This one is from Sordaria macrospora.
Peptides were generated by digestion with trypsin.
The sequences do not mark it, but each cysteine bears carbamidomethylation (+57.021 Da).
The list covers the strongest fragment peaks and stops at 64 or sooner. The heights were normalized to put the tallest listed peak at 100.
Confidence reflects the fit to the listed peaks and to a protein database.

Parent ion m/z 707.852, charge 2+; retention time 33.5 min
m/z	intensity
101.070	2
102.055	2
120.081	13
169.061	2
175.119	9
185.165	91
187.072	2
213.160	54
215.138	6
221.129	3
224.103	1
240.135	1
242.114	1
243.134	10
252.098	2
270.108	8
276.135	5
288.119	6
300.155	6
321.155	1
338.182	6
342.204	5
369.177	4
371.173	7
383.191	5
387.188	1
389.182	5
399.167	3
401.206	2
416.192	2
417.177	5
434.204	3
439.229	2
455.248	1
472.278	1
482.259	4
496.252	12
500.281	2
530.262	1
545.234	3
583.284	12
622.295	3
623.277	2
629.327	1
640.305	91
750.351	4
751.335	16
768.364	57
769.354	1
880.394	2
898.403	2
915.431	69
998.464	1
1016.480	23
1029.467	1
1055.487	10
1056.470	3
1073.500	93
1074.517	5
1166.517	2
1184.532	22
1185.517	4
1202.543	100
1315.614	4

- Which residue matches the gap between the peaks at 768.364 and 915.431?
  The gap equals 147.067 and corresponds to phenylalanine (F), which has a residue mass of 147.068.

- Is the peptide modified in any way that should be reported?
  No, nothing to report.

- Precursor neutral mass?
  By the relation M = (m/z − 1.00728) × 2, M is 1413.689 Da.

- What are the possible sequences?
  VLEGTFQGSGTYR
Estimated confidence: 0.99

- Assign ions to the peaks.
  101.07 imm(Q), 102.06 imm(E), 120.08 imm(F), 169.06 EG-H2O internal, 175.12 y1+, 185.17 a2+, 187.07 EG internal, 213.16 b2+, 215.14 LE-CO internal, 243.13 LE internal, 270.11 EGT-H2O internal, 276.14 FQ internal, 288.12 EGT internal, 300.16 LEG internal, 321.16 y2-NH3+, 338.18 y2+, 342.20 b3+, 401.21 LEGT internal, 434.20 GTFQ internal, 439.23 y3+, 482.26 b5-H2O+, 496.25 y4+, 583.28 y5+, 622.30 y6-H2O+, 623.28 y6-NH3+, 629.33 b6-H2O+, 640.31 y6+, 750.35 y7-H2O+, 751.34 y7-NH3+, 768.36 y7+, 898.40 y8-NH3+, 915.43 y8+, 998.46 y9-H2O+, 1016.48 y9+, 1055.49 y10-H2O+, 1056.47 y10-NH3+, 1073.50 y10+, 1184.53 y11-H2O+, 1185.52 y11-NH3+, 1202.54 y11+

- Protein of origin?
  Uncharacterized protein (SMACR_02759, A0A8S8ZD30), residues 183 to 195.

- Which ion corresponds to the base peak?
  m/z 1202.543 = y11+; the last 11 residues (EGTFQGSGTYR), charge 1+.

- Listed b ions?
  b2 and b3.